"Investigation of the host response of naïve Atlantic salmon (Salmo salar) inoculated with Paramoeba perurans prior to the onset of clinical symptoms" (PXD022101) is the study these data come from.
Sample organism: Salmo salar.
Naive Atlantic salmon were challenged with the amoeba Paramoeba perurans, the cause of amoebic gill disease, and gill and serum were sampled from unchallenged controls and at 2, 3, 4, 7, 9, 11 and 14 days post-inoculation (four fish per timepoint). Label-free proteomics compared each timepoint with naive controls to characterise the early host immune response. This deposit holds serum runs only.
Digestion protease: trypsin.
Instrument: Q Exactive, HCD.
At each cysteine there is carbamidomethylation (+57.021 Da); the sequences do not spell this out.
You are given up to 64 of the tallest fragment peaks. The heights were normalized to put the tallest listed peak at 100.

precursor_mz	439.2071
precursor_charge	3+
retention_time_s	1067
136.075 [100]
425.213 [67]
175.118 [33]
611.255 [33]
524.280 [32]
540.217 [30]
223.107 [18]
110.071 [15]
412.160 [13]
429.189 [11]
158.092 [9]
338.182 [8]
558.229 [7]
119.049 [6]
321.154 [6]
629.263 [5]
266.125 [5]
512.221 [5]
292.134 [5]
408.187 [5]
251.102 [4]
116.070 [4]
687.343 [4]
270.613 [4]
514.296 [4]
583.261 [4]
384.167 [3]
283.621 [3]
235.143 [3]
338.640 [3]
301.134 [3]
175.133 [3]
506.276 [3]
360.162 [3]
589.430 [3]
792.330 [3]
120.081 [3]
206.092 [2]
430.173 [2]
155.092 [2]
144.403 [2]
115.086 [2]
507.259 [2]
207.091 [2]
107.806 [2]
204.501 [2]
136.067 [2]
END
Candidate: EYHQAYVSYR (99%)
Modifications: none
Chemical formula: C60H82N16O18
Calculated monoisotopic mass: 1314.5993 Da
Matched intensity: 86%
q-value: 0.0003
From protein: Alpha-2-macroglobulin isoform X2 (LOC106612536, A0ABM3FAW6)
Observed mass: 1314.599 Da
Explained peaks: Imm-H = 110.07; Imm-Y = 136.08; y1-17 = 158.09; y1 = 175.12; SY-28 internal = 223.11; SY internal = 251.10; HQ internal = 266.13; b4-18^2+ = 270.61; y2-17 = 321.15; y2 = 338.18; y3-17 = 408.19; b3-18 = 412.16; y3 = 425.21; YHQ internal = 429.19; b3 = 430.17; y4-18 = 506.28; y4-17 = 507.26; y4 = 524.28; b4-18 = 540.22; b4 = 558.23; b5-18 = 611.26; b5 = 629.26; y5 = 687.34; b6 = 792.33